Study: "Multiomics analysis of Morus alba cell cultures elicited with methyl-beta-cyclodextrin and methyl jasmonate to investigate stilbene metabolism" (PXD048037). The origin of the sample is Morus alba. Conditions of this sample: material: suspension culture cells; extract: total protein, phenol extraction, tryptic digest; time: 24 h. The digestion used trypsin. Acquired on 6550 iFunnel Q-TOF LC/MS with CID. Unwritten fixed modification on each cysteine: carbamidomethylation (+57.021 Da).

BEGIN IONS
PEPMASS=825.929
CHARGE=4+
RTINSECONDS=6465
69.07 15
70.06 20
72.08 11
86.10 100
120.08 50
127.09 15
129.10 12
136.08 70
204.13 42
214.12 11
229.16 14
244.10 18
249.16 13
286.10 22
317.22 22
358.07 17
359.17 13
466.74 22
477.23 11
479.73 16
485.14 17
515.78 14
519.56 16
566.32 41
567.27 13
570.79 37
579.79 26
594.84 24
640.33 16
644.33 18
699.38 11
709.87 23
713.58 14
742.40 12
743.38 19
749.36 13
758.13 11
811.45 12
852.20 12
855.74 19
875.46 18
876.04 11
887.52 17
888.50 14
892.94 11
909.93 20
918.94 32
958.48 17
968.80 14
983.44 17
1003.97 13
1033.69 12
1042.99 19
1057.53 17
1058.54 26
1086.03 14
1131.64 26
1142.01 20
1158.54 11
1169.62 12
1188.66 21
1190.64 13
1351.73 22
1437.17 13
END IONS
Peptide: LIHHAVDS(+27.99)GVTFLDTSDLYGPFTNEILLGK [unlikely]; alternatively (+27.99)-LIHHAVDSGVTFLDTSDLYGPFTNEILLGK [unlikely]
Precursor neutral mass: 3299.687 Da
Interpreted peaks (first sequence): immonium L/I = 86.10 | immonium Y = 136.08 | immonium F = 120.08 | y2 = 204.13 | y10²⁺ = 566.32 | b11-H2O²⁺ = 570.79 | b17²⁺ = 918.94 | y10 = 1131.64 | b11²⁺ = 579.79 | y11²⁺ = 594.84 | b13²⁺ = 709.87 | y3 = 317.22 | y12 = 1351.73 | y11 = 1188.66 | immonium P = 70.06 | b17-H2O²⁺ = 909.93 | b12-H2O²⁺ = 644.33 | y16-H2O²⁺ = 875.46 | b10 = 1057.53 | y8 = 887.52 | b9 = 958.48 | immonium V = 72.08